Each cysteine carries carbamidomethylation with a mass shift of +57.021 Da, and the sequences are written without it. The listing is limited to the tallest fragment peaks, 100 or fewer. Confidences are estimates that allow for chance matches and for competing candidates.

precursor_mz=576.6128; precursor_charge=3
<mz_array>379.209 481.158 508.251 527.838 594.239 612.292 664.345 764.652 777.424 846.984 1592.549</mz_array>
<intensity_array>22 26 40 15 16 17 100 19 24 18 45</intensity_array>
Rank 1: M[+15.9949]M[+15.9949]WLIDELGVEGFR (90%)
Mods: oxidation on M1 and oxidation on M2; Molecular formula: C77H118N18O23S2; Theoretical neutral mass: 1726.8059 Da; Error: +6.2 ppm; Matched intensity: 67%; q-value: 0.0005; Precursor neutral mass: 1726.817 Da; Residues whose order the peaks leave open: M1-W3, I5-E7, G9-V10, G12-R14
Fragment ions: 379.209 = y3; 481.158 = b3; 508.251 = y4; 594.239 = b4; 664.345 = y6; 777.424 = y7

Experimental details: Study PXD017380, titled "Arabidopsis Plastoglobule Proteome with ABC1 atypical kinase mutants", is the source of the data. Source species: Arabidopsis thaliana. Recorded for this sample: strain: Col-0; time: 2.5 weeks growth; medium: soil, 16 hour photoperiod. Digestion protease: trypsin. Acquisition instrument: Q Exactive.